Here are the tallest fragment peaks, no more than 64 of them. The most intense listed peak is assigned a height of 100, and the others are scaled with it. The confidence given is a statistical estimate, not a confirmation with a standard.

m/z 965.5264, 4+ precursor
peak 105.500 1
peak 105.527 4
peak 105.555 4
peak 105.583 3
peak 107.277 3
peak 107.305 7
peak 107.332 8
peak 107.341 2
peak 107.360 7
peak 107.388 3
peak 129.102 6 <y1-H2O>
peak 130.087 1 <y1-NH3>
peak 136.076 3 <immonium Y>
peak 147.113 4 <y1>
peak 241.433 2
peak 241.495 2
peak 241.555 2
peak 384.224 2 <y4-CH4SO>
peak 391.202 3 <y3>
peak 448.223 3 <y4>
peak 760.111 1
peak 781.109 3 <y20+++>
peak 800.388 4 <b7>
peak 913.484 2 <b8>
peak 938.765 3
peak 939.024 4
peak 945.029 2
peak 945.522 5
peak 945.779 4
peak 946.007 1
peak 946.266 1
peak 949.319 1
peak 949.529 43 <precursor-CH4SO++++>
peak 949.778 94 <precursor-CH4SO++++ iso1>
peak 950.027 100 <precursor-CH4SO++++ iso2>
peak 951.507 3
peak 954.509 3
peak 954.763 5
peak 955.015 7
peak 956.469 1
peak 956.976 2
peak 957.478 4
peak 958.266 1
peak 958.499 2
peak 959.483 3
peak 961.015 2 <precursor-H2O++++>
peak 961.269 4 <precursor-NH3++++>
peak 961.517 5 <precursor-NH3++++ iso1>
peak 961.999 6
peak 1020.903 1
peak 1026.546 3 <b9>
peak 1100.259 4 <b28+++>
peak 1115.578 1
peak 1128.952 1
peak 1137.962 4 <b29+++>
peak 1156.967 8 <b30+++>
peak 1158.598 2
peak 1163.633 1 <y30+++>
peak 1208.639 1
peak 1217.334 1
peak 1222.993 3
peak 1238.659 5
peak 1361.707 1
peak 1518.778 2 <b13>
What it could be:
#1 TLRGQEDLILSYEPVTRQEINYTRPVIILGPM[Oxidation]K - very likely
Formula: C172H284N46O52S
Monoisotopic mass: 3858.0713 Da
Error: +1.3 ppm
Matched intensity: 71%
Bonds covered: 9 of 32

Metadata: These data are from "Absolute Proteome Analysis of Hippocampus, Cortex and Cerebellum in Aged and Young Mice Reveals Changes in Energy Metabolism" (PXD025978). Source organism: Mus musculus. The sample: strain: C57BL/10J; extract: SDS lysate, MED FASP LysC and trypsin digest. Proteins were digested with trypsin. MS instrument: Q Exactive HF | fragmentation: HCD.